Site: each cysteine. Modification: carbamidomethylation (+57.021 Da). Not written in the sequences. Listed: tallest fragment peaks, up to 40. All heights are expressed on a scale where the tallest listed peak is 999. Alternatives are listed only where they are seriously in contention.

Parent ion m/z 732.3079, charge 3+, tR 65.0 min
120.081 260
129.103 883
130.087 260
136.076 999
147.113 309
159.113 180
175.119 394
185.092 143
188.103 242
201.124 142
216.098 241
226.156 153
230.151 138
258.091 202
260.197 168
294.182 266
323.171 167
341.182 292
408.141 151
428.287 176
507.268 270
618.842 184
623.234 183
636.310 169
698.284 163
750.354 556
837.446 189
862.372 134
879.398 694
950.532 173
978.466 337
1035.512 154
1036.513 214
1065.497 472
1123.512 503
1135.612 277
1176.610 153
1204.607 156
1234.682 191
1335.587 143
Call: NTYEDPCSYSVENENFAR, 99%
PTMs: only the fixed ones | Molecular formula: C92H131N25O36S | Calculated mass: 2193.8909 Da | Precursor error: +5.0 ppm | Bonds covered: 9 of 17 | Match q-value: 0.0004 | Protein match: Mucin-2 (Muc5b, E9Q5I3) | Protein positions: 606-623 | Stretches of unproven order: N1-T2, Y3-D5, P6-Y9, N15-A17
Peaks accounted for:
- 120.081: imm. F
- 136.076: imm. Y
- 175.119: y1
- 188.103: a2
- 216.098: b2
- 258.091: int PC
- 408.141: int YED
- 507.268: y4
- 623.234: b5
- 636.310: y5
- 750.354: y6
- 862.372: y7-NH3
- 879.398: y7
- 978.466: y8
- 1065.497: y9

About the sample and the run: The sample was obtained from Mus musculus. Recorded for this sample: strain: C57BL/6J; material: isolated lung alveolar type 2 cells; genotype: wild type (WT/CreERT). Proteolytic enzyme: trypsin. Measured on Q Exactive HF (HCD).